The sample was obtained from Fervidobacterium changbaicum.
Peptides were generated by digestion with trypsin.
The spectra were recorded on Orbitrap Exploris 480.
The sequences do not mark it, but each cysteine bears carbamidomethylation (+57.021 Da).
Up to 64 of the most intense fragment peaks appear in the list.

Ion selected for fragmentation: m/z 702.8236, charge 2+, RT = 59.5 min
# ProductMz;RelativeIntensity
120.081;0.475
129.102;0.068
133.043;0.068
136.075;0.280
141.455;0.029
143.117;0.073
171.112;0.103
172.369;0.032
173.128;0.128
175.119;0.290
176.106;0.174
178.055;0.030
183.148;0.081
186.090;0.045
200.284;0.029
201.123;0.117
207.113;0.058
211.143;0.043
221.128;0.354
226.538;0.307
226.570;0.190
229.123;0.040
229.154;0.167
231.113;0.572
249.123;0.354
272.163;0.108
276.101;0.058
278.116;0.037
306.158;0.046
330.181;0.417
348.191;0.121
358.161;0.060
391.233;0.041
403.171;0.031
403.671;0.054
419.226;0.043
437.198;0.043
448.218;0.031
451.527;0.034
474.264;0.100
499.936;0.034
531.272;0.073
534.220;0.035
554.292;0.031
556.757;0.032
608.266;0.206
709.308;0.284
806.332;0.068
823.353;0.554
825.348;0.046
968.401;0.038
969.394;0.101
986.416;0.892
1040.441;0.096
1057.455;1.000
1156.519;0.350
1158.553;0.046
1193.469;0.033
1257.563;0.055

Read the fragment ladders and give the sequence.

Precursor (2+) at m/z 702.8236: neutral mass 1403.633 Da.

y ions: C-terminus first, starting mass water plus a proton (19.018):
y1 175.119: +156.101 = R
y2 306.158: +131.039 = M
y3 437.198: +131.040 = M
y5 608.266: +171.068 = maybe G + N; order not shown
y6 709.308: +101.042 = T
y7 823.353: +114.045 = N
y8 986.416: +163.063 = Y
y9 1057.455: +71.039 = A
y10 1156.519: +99.064 = V
y11 1257.563: +101.044 = T
Going from the last y ion to the whole peptide (MH+): 147.08 = F

b-ion series, N-terminus onward, starting at 1.007 (a proton):
b2 249.123: +248.116 = maybe F + T; order not shown
b3 348.191: +99.068 = V
b4 419.226: +71.035 = A

What the steps support is FTVAYNT<171.068>MMR; they leave the rest open.

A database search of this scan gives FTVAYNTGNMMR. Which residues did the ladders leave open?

- GN: calculated 171.064, observed 171.068
Peptide mass: 1403.633 Da (calculated).

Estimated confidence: 0.99
What each peak is:
mz,ion
120.081,imm. F
136.075,imm. Y
143.117,int VA-28
171.112,int VA
173.128,int TV-28
175.119,y1
201.123,int TV
221.128,a2
231.113,b2-18
249.123,b2
306.158,y2
330.181,b3-18
348.191,b3
391.233,a4
403.171,y7-18(2+)
403.671,y7-17(2+)
419.226,b4
437.198,y3
448.218,int VAYN
534.220,y4-17
608.266,y5
709.308,y6
806.332,y7-17
823.353,y7
968.401,y8-18
969.394,y8-17
986.416,y8
1057.455,y9
1156.519,y10
1257.563,y11